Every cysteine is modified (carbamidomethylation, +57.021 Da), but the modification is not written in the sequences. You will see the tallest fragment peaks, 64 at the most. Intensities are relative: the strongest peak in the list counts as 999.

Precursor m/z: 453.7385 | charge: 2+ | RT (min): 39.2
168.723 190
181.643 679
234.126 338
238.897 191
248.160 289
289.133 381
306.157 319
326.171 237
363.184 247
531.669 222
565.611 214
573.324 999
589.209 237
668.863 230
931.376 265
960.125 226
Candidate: WFPIDTK
Probability: 95%
Also possible: none close
Theoretical neutral mass: 905.4647 Da
Mass error: -2.5 ppm
Explained intensity: 40%
Backbone bonds with an ion: 3 of 6
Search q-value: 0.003
From protein: Tricalbin-1 (TCB1, Q12466)
Location: 974-980
Organism: Saccharomyces cerevisiae
Measured neutral mass: 905.462 Da
Order taken from the database: W1-F2, P3-I4, T6-K7
Ion assignments:
168.723 190 n/a
181.643 679 n/a
234.126 338 n/a
238.897 191 n/a
248.160 289 y2
289.133 381 n/a
306.157 319 a2
326.171 237 int(PID)
363.184 247 y3
531.669 222 n/a
565.611 214 n/a
573.324 999 y5
589.209 237 n/a
668.863 230 n/a
931.376 265 n/a
960.125 226 n/a

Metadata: The sample was sourced from Saccharomyces cerevisiae. Experimental condition: strain: BY4741; material: isolated vacuoles; genotype: wild type; time: stationary phase. The digestion used trypsin. The mass spectrometer used was Orbitrap Eclipse, with HCD as the fragmentation method.